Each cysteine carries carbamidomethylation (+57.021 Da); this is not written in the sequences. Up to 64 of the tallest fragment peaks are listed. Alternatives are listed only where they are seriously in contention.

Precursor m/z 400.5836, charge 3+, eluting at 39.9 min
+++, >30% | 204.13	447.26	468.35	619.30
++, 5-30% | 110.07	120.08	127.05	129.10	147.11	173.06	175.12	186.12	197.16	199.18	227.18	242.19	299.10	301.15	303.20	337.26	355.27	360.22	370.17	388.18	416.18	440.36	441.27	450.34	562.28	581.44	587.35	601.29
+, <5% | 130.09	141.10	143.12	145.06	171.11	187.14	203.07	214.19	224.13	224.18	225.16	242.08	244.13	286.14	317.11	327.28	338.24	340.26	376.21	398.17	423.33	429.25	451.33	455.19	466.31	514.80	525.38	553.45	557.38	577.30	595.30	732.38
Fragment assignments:
127.05,SG-H2O internal
129.10,y1-H2O
130.09,y1-NH3
143.12,IG-CO internal
145.06,SG internal
147.11,y1
171.11,IG internal
173.06,GD internal
186.12,y2-H2O
199.18,LL-CO internal
203.07,DS internal
204.13,y2
214.19,a2
224.13,y5++
224.18,b2-H2O
225.16,b2-NH3
227.18,LL internal
242.19,b2
244.13,SGV internal
286.14,IGD internal
301.15,y7-H2O++
303.20,y3
317.11,GDSG internal
327.28,a3
337.26,b3-H2O
338.24,b3-NH3
340.26,LLI internal
355.27,b3
360.22,y4
429.25,y5-H2O
440.36,a4
447.26,y5
450.34,b4-H2O
451.33,b4-NH3
468.35,b4
553.45,a5
562.28,y6
581.44,b5
601.29,y7-H2O
619.30,y7
732.38,y8
Top hit: KLLIIGDSGVGK, low; else KLLLIGDSGVGK, low
The sequence fits with Ile and with Leu.
Neutral mass: 1198.729 Da

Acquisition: Taxon: Homo sapiens. Note that fragmentation was by HCD.